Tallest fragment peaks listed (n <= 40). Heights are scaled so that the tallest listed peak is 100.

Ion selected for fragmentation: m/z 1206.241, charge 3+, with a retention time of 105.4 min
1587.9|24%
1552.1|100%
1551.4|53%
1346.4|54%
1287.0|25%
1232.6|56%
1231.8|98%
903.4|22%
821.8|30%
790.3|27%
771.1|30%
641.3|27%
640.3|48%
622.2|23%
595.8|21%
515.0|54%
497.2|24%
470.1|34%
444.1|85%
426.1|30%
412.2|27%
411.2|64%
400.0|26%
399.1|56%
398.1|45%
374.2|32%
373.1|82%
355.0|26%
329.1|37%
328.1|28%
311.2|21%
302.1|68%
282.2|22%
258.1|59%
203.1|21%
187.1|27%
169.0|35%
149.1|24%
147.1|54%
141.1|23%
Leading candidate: ADDAAAPALETQPQGDEEDIASRYPTLWTEQVK at M+1 (uncertain, 40%)
Observed mass: 3615.701 Da (M+1 peak)
Fragment ions: 147.1 = y1; 169.0 = b2-18; 187.1 = b2; 302.1 = b3; 355.0 = b4-18; 373.1 = b4; 426.1 = b5-18; 444.1 = b5; 497.2 = b6-18; 515.0 = b6; 790.3 = y6; 821.8 = y21^3+; 903.4 = y7; 1231.8 = y21^2+; 1287.0 = y22-18^2+ or y22-17^2+; 1346.4 = y23^2+; 1551.4 = y27^2+

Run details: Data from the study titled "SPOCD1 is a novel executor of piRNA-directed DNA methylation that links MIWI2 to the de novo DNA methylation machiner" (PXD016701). Sample species: Mus musculus. Experimental condition: material: foetal testis; time: embryonic day 16.5; genotype: Spocd1 HA-tagged (Spocd1HA/+); treatment: benzonase; extract: anti-HA immunoprecipitation. The protease used was trypsin. How were the spectra acquired? On Orbitrap Fusion Lumos, using HCD. The fragment scans are low resolution (about ±0.5 m/z).